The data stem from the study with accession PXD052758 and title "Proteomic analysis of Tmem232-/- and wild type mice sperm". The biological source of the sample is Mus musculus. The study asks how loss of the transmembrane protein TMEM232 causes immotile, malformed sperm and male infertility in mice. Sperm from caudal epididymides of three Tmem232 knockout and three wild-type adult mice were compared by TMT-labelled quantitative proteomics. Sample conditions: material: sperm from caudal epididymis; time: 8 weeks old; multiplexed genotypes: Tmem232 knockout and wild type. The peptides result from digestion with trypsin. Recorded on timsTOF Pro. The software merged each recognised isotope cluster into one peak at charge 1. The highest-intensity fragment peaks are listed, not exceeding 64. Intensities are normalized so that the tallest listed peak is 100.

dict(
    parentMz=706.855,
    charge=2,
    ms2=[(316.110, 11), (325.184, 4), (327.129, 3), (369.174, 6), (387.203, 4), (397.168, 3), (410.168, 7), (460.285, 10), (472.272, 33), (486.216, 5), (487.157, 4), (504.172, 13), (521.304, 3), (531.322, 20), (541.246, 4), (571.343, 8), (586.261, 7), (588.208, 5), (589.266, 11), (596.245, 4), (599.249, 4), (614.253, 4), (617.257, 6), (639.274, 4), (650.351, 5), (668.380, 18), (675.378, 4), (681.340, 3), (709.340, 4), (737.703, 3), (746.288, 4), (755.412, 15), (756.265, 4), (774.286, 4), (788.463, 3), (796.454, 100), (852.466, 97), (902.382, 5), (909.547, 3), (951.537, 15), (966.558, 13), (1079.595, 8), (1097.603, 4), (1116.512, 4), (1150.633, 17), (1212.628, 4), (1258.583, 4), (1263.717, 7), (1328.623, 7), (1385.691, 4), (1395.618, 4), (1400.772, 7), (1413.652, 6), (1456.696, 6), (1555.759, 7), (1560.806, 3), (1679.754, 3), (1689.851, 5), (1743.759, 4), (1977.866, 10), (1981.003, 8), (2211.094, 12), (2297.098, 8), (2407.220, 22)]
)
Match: AEDMGIPQVPVEK
Confidence in the match: 0.99
Modified residues: none
Intensity explained: 36%
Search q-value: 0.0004
Observed mass: 1411.695 Da
Cleavage: one end was not made by the enzyme
Residues whose order the peaks leave open: A1-E2, P7-Q8, P10-K13
Peak annotations: y_7 at 796.454, y_4 at 472.272, b_5 at 504.172, y_9 at 966.558, a_6 at 589.266, b_3 at 316.110, y_5 at 571.343, y_10-H2O at 1079.595, b_6 at 617.257, int(PQVPVE) at 650.351, int(PQV) at 325.184, b_6-H2O at 599.249, y_11 at 1212.628, y_10 at 1097.603, y_8 at 909.547, int(PQVPV) at 521.304